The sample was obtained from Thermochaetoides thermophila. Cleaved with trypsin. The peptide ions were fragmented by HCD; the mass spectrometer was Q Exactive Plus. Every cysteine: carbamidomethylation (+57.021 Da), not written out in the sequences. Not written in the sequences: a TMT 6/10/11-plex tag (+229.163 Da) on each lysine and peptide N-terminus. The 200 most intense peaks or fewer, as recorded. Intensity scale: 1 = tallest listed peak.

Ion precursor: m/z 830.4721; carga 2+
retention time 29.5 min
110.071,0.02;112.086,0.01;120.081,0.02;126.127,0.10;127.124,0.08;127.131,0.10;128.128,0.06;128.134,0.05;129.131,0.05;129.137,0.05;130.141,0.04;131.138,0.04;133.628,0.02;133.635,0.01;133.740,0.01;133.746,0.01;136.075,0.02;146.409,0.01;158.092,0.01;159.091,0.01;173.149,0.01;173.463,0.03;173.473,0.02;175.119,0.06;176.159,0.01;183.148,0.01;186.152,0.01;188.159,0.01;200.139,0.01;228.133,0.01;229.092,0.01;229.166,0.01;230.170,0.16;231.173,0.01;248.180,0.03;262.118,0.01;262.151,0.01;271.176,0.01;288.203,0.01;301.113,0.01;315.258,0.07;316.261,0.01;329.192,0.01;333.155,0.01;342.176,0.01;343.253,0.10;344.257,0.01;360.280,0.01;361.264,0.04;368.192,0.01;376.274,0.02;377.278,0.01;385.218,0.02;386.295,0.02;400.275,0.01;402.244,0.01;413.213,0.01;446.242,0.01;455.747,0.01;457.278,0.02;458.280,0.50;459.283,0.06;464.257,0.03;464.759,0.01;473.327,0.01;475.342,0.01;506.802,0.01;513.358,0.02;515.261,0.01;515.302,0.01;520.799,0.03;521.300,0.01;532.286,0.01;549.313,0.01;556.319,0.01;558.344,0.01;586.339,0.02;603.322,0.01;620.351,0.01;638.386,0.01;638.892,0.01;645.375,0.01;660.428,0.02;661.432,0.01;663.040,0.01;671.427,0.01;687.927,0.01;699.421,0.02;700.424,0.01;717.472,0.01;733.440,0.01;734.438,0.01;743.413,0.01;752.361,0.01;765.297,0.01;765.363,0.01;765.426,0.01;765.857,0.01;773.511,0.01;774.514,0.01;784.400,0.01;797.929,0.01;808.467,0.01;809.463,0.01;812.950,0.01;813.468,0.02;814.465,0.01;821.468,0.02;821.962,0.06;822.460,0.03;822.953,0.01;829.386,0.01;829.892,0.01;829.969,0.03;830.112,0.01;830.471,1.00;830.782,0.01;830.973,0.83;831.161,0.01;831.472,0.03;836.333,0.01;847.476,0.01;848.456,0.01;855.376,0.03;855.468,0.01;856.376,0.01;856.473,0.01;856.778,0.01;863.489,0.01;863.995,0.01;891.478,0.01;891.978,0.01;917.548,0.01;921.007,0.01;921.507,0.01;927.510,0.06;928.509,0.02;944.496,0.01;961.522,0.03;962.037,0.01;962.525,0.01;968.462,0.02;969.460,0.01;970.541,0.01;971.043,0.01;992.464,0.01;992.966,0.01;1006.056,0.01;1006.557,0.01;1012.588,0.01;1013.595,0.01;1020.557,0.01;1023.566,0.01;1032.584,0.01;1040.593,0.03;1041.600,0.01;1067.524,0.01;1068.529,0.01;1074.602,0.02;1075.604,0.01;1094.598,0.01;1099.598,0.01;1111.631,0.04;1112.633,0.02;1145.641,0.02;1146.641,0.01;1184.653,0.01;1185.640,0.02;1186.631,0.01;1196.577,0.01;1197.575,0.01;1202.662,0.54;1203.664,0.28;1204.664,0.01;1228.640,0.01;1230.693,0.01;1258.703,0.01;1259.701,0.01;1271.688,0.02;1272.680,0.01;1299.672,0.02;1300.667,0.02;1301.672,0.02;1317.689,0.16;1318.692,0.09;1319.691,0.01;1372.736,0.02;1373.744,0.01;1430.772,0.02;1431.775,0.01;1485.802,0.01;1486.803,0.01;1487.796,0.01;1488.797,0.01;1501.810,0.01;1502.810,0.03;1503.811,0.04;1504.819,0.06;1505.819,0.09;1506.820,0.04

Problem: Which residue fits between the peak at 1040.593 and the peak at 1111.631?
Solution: The peaks are 71.038 apart, matching alanine (A) with residue mass 71.037.

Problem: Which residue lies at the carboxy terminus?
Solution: Arginine, R.

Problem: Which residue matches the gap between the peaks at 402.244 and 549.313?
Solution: The peaks are 147.069 apart, matching phenylalanine (F) with residue mass 147.068.

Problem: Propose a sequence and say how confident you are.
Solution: LN[Deamidated]GAINNLAFNIR (confidence 0.99)

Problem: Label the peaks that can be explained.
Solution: imm(R-17) 112.086, imm(F) 120.081, reporter 126.127, reporter 127.124, reporter 127.131, reporter 128.128, reporter 128.134, reporter 129.131, reporter 129.137, reporter 130.141, reporter 131.138, y1-17 158.092, y1 175.119, IN-28 internal 200.139, IN internal 228.133, NN internal 229.092, tag ion 230.170, tag ion M+1 231.173, FN internal 262.118, y2-17 271.176, y2 288.203, a1 315.258, a1 M+1 316.261, AFN internal 333.155, INN internal 342.176, b1 343.253, b1 M+1 344.257, y3-17 385.218, y3 402.244, AINN internal 413.213, NLAF internal 446.242, b2 458.280, b2 M+1 459.283, b3 515.302, y4-17 532.286, y4 549.313, a4 558.344, b4 586.339, y5-17 603.322, y5 620.351, a5 671.427, b5 699.421, b5 M+1 700.424, y6 733.440, y6 M+1 734.438, b6 813.468, b6 M+1 814.465, p-18^2+ 821.468, p-17^2+ 821.962, p-17^2+ M+1 822.460, p^2+ 830.471, p^2+ M+1 830.973, p^2+ M+2 831.472, y7 847.476, b7 927.510, b7 M+1 928.509, y8-17 944.496, y8 961.522, y8 M+1 962.525, b8-17 1023.566, b8 1040.593, b8 M+1 1041.600, y9 1074.602, y9 M+1 1075.604, b9-17 1094.598, b9 1111.631, b9 M+1 1112.633, y10 1145.641, y10 M+1 1146.641, y11-17 1185.640, y11 1202.662, y11 M+1 1203.664, y11 M+2 1204.664, b10 1258.703, b10 M+1 1259.701, y12-17 1300.667, y12-17 M+1 1301.672, y12 1317.689, y12 M+1 1318.692, y12 M+2 1319.691, b11 1372.736, b11 M+1 1373.744

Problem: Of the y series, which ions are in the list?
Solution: y1, y2, y3, y4, y5, y6, y7, y8, y9, y10, y11 and y12.

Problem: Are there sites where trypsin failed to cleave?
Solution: The peptide contains none.